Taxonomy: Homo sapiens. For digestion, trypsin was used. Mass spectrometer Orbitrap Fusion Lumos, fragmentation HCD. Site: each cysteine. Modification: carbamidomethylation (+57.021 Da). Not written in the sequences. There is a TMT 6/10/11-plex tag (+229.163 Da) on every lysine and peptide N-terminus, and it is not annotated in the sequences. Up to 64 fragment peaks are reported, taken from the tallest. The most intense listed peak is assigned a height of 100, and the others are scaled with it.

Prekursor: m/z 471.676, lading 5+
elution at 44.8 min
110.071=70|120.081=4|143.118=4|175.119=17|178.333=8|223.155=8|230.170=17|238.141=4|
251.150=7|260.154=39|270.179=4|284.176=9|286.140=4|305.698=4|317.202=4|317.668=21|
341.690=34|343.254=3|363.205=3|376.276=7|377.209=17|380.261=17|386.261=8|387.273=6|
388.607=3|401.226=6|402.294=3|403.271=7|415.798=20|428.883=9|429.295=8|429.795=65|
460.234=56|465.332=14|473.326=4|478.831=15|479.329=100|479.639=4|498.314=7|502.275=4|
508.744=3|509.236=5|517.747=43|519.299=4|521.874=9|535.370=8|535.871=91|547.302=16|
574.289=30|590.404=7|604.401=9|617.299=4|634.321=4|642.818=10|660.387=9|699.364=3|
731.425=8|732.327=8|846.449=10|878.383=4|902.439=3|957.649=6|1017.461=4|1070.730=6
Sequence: AKTVVLHIDGLDDTSRR
Conf.: 99%
Modified residues: only the fixed ones
Elemental formula: C96[13C]8H178N28[15N]2O31
Bond coverage: 11 of 16
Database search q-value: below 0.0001
Source protein: Armadillo repeat-containing protein 1 (ARMC1, Q9NVT9)
Marked peaks:
110.071=70 [imm. H]|120.081=4 [unknown]|143.118=4 [unknown]|175.119=17 [y(1)]|178.333=8 [unknown]|223.155=8 [unknown]|230.170=17 [cleaved tag]|238.141=4 [unknown]|
251.150=7 [y(4)-H2O++]|260.154=39 [y(4)++]|270.179=4 [unknown]|284.176=9 [unknown]|286.140=4 [int. IDG]|305.698=4 [unknown]|317.202=4 [unknown]|317.668=21 [y(5)++]|
341.690=34 [unknown]|343.254=3 [unknown]|363.205=3 [unknown]|376.276=7 [unknown]|377.209=17 [unknown]|380.261=17 [b(3)++]|386.261=8 [unknown]|387.273=6 [unknown]|
388.607=3 [unknown]|401.226=6 [y(3)-NH3]|402.294=3 [unknown]|403.271=7 [b(7)+++]|415.798=20 [unknown]|428.883=9 [y(11)+++]|429.295=8 [unknown]|429.795=65 [b(4)++]|
460.234=56 [y(8)++]|465.332=14 [unknown]|473.326=4 [unknown]|478.831=15 [unknown]|479.329=100 [b(5)++]|479.639=4 [unknown]|498.314=7 [b(10)+++]|502.275=4 [y(4)-NH3]|
508.744=3 [y(9)-H2O++]|509.236=5 [y(9)-NH3++]|517.747=43 [y(9)++]|519.299=4 [y(4)]|521.874=9 [unknown]|535.370=8 [unknown]|535.871=91 [b(6)++]|547.302=16 [unknown]|
574.289=30 [y(10)++]|590.404=7 [unknown]|604.401=9 [b(7)++]|617.299=4 [y(5)-NH3]|634.321=4 [y(5)]|642.818=10 [y(11)++]|660.387=9 [unknown]|699.364=3 [y(12)++]|
731.425=8 [unknown]|732.327=8 [y(6)-NH3]|846.449=10 [unknown]|878.383=4 [unknown]|902.439=3 [y(8)-NH3]|957.649=6 [b(5)]|1017.461=4 [y(9)-NH3]|1070.730=6 [b(6)]